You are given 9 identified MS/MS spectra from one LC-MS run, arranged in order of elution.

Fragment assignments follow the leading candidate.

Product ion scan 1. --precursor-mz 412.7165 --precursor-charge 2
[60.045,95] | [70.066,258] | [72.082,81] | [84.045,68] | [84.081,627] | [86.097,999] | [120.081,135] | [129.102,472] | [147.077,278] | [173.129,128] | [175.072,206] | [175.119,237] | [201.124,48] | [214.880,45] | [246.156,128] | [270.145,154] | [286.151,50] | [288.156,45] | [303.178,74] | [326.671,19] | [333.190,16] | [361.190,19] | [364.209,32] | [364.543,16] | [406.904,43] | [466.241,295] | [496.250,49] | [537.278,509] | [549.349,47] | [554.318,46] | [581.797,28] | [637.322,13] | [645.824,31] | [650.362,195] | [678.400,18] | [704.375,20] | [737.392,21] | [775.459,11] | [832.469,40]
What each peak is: y1+ = 175.119; y2+ = 303.178; y3+ = 466.241; y4+ = 537.278; y5+ = 650.362; y6+ = 737.392; b2+ = 175.072; b3+ = 288.156; y2-NH3+ = 286.151; b3-H2O+ = 270.145; a1+ = 60.045; a2+ = 147.077; internal-SL-CO = 173.129; internal-SL = 201.124; immonium Q-NH3 = 84.045; immonium L/I = 86.097
Candidate: SSLAYQR (confidence 99%)
PTMs: none
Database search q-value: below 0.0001

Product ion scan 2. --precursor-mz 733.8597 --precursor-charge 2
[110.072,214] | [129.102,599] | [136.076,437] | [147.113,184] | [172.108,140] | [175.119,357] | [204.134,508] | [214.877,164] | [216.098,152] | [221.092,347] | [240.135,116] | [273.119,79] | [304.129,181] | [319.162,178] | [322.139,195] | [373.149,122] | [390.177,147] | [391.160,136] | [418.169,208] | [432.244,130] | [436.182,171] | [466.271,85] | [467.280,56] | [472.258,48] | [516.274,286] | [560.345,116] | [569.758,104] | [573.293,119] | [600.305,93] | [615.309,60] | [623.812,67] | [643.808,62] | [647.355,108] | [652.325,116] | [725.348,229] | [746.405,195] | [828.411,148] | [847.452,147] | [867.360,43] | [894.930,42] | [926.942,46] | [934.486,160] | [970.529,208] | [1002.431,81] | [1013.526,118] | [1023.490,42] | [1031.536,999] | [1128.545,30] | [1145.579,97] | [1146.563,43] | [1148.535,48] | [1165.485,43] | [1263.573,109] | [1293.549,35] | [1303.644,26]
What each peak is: y1+ = 147.113; y2+ = 204.134; y3+ = 319.162; y4+ = 432.244; y5+ = 560.345; y7+ = 746.405; y8+ = 847.452; y9+ = 934.486; y10+ = 1031.536; y10++ = 516.274; y11+ = 1145.579; y11++ = 573.293; y12++ = 623.812; y13+ = 1303.644; y13++ = 652.325; b2+ = 221.092; b3+ = 322.139; b4+ = 436.182; b12+ = 1263.573; y1-H2O+ = 129.102; y10-H2O+ = 1013.526; y11-NH3+ = 1128.545; y12-NH3++ = 615.309; y13-NH3++ = 643.808; b3-H2O+ = 304.129; b4-H2O+ = 418.169; p-NH3++ = 725.348; internal-TN = 216.098; internal-GTN = 273.119; immonium Y = 136.076
Candidate: YGTNPSTGEKLDGK (confidence 99%)
PTMs: none
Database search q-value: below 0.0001

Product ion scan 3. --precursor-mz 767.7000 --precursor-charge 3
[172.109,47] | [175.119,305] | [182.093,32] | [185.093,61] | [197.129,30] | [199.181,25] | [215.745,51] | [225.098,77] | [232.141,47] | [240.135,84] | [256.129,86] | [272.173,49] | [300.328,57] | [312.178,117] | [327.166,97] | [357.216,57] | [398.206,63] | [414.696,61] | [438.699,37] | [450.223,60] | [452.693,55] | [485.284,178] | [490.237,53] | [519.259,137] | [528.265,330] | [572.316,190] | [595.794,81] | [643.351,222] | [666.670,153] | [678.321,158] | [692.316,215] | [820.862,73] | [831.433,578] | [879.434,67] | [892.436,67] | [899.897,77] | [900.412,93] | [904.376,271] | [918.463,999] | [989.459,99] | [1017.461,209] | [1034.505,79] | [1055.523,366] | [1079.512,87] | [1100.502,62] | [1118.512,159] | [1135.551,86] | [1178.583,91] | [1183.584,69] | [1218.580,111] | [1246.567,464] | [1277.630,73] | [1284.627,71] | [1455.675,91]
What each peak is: y1+ = 175.119; y4+ = 485.284; y5+ = 572.316; y6+ = 643.351; y8+ = 831.433; y9+ = 918.463; y10+ = 1055.523; y10++ = 528.265; y11+ = 1183.584; y12+ = 1284.627; y20+++ = 666.670; b10+ = 904.376; b10++ = 452.693; b11+ = 1017.461; b12+ = 1118.512; b13+ = 1246.567; b14++ = 692.316; y10-H2O++ = 519.259; b12-H2O+ = 1100.502; b17-H2O++ = 820.862; b19-H2O++ = 899.897; a11+ = 989.459; a13+ = 1218.580; internal-SP = 185.093; internal-PV = 197.129; internal-HS = 225.098; internal-ASP = 256.129; internal-SPVN = 398.206
Candidate: MGDGRAGAGMITQHSSTASPVNR (confidence 90%)
PTMs: none
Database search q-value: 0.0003

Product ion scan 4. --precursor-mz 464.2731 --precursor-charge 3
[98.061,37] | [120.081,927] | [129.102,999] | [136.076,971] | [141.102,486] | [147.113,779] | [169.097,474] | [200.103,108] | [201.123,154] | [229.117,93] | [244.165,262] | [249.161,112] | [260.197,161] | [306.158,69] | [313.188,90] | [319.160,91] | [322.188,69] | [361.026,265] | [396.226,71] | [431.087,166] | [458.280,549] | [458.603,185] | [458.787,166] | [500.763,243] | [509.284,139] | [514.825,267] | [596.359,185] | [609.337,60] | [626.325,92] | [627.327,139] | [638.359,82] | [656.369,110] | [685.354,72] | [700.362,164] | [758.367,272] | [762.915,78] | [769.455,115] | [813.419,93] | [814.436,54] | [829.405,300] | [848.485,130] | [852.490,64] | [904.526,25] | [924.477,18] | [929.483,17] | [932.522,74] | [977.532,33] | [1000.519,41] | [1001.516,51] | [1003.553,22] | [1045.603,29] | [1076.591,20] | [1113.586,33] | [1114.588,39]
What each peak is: y1+ = 147.113; y2+ = 260.197; y8++ = 458.280; y9++ = 514.825; y10++ = 596.359; b2+ = 200.103; y1-H2O+ = 129.102; b9-H2O+ = 1000.519; b9-NH3+ = 1001.516; b9-H2O++ = 500.763; b10-NH3+ = 1114.588; p-NH3+++ = 458.603; immonium Y = 136.076
Candidate: QAYISRGELLLK (confidence 90%)
PTMs: none
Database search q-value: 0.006

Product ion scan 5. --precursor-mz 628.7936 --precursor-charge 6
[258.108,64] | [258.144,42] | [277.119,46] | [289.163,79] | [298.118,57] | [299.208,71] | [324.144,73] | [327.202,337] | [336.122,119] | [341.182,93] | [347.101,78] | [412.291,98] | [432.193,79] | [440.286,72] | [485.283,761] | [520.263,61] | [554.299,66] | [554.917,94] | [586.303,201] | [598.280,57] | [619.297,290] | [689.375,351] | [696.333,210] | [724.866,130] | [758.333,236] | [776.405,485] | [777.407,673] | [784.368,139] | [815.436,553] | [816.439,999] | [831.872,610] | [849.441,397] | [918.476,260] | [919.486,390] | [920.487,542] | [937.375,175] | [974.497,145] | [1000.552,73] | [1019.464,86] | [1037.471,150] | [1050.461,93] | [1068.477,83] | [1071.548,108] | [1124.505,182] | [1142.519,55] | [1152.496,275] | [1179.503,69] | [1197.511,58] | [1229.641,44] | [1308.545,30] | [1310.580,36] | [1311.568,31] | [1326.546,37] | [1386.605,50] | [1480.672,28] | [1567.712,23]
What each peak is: y4+ = 554.299; y10++ = 598.280; y11+ = 1310.580; y13+ = 1480.672; y14+ = 1567.712; y14++ = 784.368; y18+++ = 696.333; b9+ = 1068.477; b10+ = 1197.511; b11+ = 1326.546; b2-H2O+ = 298.118; b8-H2O+ = 937.375; b9-H2O+ = 1050.461; b10-H2O+ = 1179.503; b11-H2O+ = 1308.545
Candidate: EWAEHSSQLEEQQVPVWHSAVDTNMTGHEHIR (confidence 90%)
PTMs: none
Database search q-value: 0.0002

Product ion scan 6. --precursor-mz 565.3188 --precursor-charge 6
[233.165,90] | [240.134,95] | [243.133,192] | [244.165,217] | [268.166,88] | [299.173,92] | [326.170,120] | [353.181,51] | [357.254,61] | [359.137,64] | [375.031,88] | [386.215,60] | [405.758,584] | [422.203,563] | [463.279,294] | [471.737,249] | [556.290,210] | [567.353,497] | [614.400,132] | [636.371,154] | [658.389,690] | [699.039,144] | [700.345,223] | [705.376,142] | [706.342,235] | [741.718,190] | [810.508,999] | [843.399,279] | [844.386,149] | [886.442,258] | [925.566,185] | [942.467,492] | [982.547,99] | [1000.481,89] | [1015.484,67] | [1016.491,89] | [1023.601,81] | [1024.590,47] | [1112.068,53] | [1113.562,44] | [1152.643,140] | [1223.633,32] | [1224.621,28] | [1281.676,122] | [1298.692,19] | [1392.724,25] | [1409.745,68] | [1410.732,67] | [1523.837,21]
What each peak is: y2+ = 244.165; y3+ = 357.254; y7+ = 810.508; y7++ = 405.758; b6+ = 706.342; b7+ = 843.399; b7++ = 422.203; b8+ = 942.467; b8++ = 471.737; b11+ = 1223.633; b20++ = 1112.068; b20+++ = 741.718; internal-VPA = 268.166; internal-PVE = 326.170; internal-PVEKL = 567.353
Candidate: KGYEEVHVPALKPKPFGSEEQLLPVEKLPK (confidence 90%)
PTMs: none
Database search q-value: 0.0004

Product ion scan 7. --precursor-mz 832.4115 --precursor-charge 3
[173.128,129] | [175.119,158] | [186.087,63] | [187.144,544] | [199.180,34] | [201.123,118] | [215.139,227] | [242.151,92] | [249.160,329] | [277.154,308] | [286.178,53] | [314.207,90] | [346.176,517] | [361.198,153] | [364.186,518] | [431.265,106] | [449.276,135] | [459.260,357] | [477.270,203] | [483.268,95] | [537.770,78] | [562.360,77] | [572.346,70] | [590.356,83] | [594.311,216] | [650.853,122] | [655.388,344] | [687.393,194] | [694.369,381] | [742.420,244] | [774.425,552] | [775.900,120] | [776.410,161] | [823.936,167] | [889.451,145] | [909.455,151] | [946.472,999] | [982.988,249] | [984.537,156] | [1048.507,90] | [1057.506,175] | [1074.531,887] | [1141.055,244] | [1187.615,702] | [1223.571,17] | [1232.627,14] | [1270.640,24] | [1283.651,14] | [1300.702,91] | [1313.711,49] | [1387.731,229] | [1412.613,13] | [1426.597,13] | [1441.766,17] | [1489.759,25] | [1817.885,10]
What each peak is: y6+ = 655.388; y7+ = 742.420; y9+ = 984.537; y12+ = 1313.711; y17+ = 1817.885; y17++ = 909.455; y18++ = 982.988; y21++ = 1141.055; b2+ = 215.139; b3+ = 286.178; b13+ = 1412.613; b20++ = 1048.507; a2+ = 187.144
Candidate: TIANMFGSCEKETVELSPTGRPK (confidence 90%)
PTMs: none
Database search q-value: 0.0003
Likely interfering peptide: LYSILQGDSPTKWR/2 at m/z 832.44, with y1+ = 175.119; b2+ = 277.154; y2+ = 361.198; b3+ = 364.186; b4+ = 477.270; b5+ = 590.356; y5+ = 687.393; y6+ = 774.425; y7+ = 889.451; y8+ = 946.472; y9+ = 1074.531; y10+ = 1187.615; y11+ = 1300.702; y12+ = 1387.731; b13+ = 1489.759

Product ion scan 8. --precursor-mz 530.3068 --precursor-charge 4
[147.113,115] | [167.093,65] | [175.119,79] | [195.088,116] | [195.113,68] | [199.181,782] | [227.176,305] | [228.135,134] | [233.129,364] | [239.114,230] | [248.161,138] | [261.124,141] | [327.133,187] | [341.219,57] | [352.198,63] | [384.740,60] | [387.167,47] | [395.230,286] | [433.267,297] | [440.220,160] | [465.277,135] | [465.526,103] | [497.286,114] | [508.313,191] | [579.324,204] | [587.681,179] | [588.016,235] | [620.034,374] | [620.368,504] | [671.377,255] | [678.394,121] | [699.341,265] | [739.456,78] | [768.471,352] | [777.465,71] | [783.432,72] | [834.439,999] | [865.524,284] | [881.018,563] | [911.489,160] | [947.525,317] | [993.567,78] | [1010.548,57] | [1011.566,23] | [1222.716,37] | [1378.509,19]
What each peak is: y1+ = 147.113; y2+ = 248.161; y7+ = 768.471; y7++ = 384.740; y8+ = 865.524; y8++ = 433.267; y13++ = 739.456; y15++ = 881.018; y15+++ = 587.681; y16+++ = 620.034; y16++++ = 465.277; b2+ = 261.124; a2+ = 233.129; internal-PWVRPF = 783.432; y16++++ 13C = 465.526; y15+++ 13C = 588.016; y16+++ 13C = 620.368
Candidate: YPPPWVRPFLPPLRPGTK (confidence 90%)
PTMs: none
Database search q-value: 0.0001
Likely interfering peptide: ILYYIFTK/2 at m/z 530.81, with b2+ = 227.176; y3+ = 395.230; y4+ = 508.313; y5+ = 671.377; y6+ = 834.439; y7+ = 947.525

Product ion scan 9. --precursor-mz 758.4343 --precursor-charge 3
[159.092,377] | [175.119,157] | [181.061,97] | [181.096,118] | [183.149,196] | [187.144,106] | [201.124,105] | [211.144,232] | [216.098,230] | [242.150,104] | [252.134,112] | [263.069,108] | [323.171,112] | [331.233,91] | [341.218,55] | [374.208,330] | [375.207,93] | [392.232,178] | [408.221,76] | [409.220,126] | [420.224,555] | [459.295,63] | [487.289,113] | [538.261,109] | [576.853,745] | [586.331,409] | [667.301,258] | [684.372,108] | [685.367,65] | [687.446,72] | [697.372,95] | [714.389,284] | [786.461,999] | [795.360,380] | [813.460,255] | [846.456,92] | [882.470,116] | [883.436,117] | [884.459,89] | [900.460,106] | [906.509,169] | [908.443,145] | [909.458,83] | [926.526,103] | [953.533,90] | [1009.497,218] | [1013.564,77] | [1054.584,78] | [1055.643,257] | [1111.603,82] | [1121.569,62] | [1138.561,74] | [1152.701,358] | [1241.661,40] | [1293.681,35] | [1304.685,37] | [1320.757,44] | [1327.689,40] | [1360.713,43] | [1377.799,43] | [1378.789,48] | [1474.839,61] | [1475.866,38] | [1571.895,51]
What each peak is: y3+ = 331.233; y7+ = 687.446; y11+ = 1055.643; y12+ = 1152.701; y12++ = 576.853; y15+ = 1377.799; y16+ = 1474.839; y17+ = 1571.895; y17++ = 786.461; b2+ = 216.098; b4-H2O+ = 408.221; b6-H2O+ = 684.372; internal-PPG = 252.134; internal-PGPA = 323.171; internal-GVAL = 341.218; internal-PLY = 374.208; internal-PPGPA = 420.224; internal-PLYL = 487.289
Candidate: SQPLYLPPGPAPPSALLSGVALK (confidence 90%)
PTMs: none
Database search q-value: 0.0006

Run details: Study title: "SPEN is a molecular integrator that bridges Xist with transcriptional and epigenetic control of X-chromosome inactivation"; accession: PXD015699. Biological source: Mus musculus. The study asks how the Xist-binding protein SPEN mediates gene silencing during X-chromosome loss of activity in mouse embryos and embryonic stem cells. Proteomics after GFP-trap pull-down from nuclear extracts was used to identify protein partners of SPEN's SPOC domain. Sample conditions: material: nuclear extract; extract: GFP-trap immunoprecipitate. Digestion was done with trypsin. Data were collected with HCD fragmentation on Q Exactive HF-X.